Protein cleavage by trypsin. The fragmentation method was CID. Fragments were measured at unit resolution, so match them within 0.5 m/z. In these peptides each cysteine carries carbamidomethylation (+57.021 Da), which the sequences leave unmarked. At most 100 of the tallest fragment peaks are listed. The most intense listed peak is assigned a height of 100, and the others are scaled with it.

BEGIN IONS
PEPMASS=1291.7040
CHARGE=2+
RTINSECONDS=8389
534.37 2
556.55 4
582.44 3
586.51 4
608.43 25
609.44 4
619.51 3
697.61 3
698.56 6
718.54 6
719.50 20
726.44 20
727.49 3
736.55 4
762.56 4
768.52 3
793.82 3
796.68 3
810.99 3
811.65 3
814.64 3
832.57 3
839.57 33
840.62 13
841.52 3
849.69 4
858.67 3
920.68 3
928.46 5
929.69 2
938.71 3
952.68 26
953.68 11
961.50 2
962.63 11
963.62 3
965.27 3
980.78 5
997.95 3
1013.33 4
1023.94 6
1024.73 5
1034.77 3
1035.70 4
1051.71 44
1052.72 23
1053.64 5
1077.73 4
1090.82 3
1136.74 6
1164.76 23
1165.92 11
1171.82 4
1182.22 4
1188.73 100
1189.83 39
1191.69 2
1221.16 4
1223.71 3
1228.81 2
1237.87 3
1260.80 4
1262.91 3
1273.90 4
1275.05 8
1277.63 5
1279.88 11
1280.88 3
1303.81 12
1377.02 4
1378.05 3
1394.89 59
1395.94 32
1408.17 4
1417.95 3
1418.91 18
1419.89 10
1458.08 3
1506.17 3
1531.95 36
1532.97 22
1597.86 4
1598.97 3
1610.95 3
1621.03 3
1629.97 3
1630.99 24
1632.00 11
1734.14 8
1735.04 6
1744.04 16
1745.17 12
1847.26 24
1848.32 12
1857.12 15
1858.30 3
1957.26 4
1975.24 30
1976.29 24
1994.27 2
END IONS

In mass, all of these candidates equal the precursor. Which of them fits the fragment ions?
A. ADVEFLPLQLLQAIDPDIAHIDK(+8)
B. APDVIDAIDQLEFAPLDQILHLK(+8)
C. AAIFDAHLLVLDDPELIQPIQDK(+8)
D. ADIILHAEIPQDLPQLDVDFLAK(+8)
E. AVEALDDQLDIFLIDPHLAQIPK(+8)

Result: C, AAIFDAHLLVLDDPELIQPIQDK(+8).

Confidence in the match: 99%
Assigned peaks: {"y_5+": 608.43, "y_5+ isotope": 609.44, "a_7+": 698.56, "y_6-H2O+": 718.54, "y_6-NH3+": 719.50, "b_7+": 726.44, "b_7+ isotope": 727.49, "y_6+": 736.55, "a_8+": 811.65, "y_7-NH3+": 832.57, "b_8+": 839.57, "b_8+ isotope": 840.62, "y_7+": 849.69, "b_9+": 952.68, "b_9+ isotope": 953.68, "y_8+": 962.63, "y_8+ isotope": 963.62, "b_10+": 1051.71, "b_10+ isotope": 1052.72, "y_19++": 1090.82, "a_11+": 1136.74, "b_11+": 1164.76, "b_11+ isotope": 1165.92, "y_10-NH3+": 1171.82, "y_10+": 1188.73, "y_10+ isotope": 1189.83, "b_12+": 1279.88, "b_12+ isotope": 1280.88, "y_11+": 1303.81, "b_13+": 1394.89, "b_13+ isotope": 1395.94, "y_12+": 1418.91, "y_12+ isotope": 1419.89, "y_13+": 1531.95, "y_13+ isotope": 1532.97, "b_15+": 1621.03, "y_14+": 1630.99, "y_14+ isotope": 1632.00, "b_16+": 1734.14, "b_16+ isotope": 1735.04, "y_15+": 1744.04, "y_15+ isotope": 1745.17, "b_17+": 1847.26, "b_17+ isotope": 1848.32, "y_16+": 1857.12, "y_16+ isotope": 1858.30, "b_18+": 1975.24, "b_18+ isotope": 1976.29, "y_17+": 1994.27}